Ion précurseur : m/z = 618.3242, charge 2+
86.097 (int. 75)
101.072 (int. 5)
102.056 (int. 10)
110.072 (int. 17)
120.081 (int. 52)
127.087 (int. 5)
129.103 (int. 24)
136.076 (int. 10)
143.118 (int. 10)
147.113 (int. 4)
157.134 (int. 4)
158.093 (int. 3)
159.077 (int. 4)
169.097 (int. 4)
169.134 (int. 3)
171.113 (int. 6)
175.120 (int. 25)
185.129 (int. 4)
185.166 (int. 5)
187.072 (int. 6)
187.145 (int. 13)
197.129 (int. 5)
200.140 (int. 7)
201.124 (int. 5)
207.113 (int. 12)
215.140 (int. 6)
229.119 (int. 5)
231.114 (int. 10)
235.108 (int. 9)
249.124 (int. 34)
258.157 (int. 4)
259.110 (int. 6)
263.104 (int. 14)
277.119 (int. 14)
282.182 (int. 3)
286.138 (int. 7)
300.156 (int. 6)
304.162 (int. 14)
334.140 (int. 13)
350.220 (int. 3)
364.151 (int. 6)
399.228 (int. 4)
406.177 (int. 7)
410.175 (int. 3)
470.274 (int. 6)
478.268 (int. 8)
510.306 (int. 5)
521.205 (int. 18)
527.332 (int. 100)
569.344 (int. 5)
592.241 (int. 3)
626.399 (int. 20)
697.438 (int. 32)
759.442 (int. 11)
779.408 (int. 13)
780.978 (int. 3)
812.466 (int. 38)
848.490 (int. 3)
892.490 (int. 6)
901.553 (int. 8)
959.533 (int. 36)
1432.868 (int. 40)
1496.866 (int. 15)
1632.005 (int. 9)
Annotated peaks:
- immonium L/I, 86.097
- a1, 102.056
- immonium F, 120.081
- internal AV-CO, 143.118
- internal AL-CO, 157.134
- y1-NH3, 158.093
- internal DA-CO, 159.077
- internal PA, 169.097
- internal VP-CO, 169.134
- internal AV, 171.113
- y1, 175.120
- internal AL, 185.129
- internal DA, 187.072
- internal VP, 197.129
- internal FD-CO, 235.108
- a2, 249.124
- b2-H2O, 259.110
- internal FD, 263.104
- b2, 277.119
- internal PAL, 282.182
- internal DAV, 286.138
- internal FDA, 334.140
- b3-H2O, 406.177
- internal FFD, 410.175
- y5-NH3, 510.306
- b4-H2O, 521.205
- y5, 527.332
- b5-H2O, 592.241
- y6, 626.399
- y7, 697.438
- y8, 812.466
- y9, 959.533
Best match: EFFDAVPALAR 99%
Elemental formula: C58H86N14O16
Monoisotopic mass: 1234.6346 Da
Mass error: -0.6 ppm
Intensity explained: 66%
Bonds covered: 6 of 10
Stretches of unproven order: E1-F2, P7-A10

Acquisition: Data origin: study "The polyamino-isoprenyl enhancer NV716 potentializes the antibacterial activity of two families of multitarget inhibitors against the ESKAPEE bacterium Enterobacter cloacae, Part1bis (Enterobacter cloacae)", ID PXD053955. Species: Enterobacter cloacae. Sample details: strain: ATCC 23355; material: cell lysate; extract: streptavidin enrichment of click-labelled proteins. Peptides were generated by digestion with trypsin. The mass spectrometer used for acquisition was Q Exactive Plus. The peak lists were processed by MaxQuant, which moves fragments of known charge to their 1+ m/z.